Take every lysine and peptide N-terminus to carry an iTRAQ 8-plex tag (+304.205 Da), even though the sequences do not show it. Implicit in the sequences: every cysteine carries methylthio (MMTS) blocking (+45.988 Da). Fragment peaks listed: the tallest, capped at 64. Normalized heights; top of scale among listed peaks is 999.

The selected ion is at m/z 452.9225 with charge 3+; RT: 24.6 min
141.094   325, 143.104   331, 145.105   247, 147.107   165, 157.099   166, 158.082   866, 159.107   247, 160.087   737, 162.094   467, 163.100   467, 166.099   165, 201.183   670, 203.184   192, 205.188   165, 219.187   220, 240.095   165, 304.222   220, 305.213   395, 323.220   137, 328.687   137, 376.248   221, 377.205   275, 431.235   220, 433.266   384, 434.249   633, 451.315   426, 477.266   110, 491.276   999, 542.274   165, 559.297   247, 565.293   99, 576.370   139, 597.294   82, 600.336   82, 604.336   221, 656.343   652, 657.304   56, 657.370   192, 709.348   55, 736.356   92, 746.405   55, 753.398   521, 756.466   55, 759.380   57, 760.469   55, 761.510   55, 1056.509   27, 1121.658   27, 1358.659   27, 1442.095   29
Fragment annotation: 431.235 [y3 +QQR]; 559.297 [y4 +Q]; 656.343 [y5 +P]; 753.398 [y6 +P]; 377.205 [y6^2]; 434.249 [b1 +E]; 491.276 [b2 +G]; 542.274 [y4-17]; 576.370 [a3]; 305.213 [whole tag]
Best candidate: EGIPPQQQR 0.99
Elemental formula: C51[13C]7H97N18[15N]O18; Precursor error: -0.5 ppm; Backbone bonds with an ion: 6 of 8; Protein match: Ubiquitin-like protein NEDD8 (NEDD8, Q15843); Residues: 34-42; Species: Homo sapiens; Stretches of unproven order: Q7-R9

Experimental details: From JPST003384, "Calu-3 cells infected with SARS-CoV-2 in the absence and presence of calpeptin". The origin of the sample is Homo sapiens. Experimental condition: strain: Calu-3; material: cells. The proteins had been digested by trypsin. The peptides were measured on TripleTOF 5600.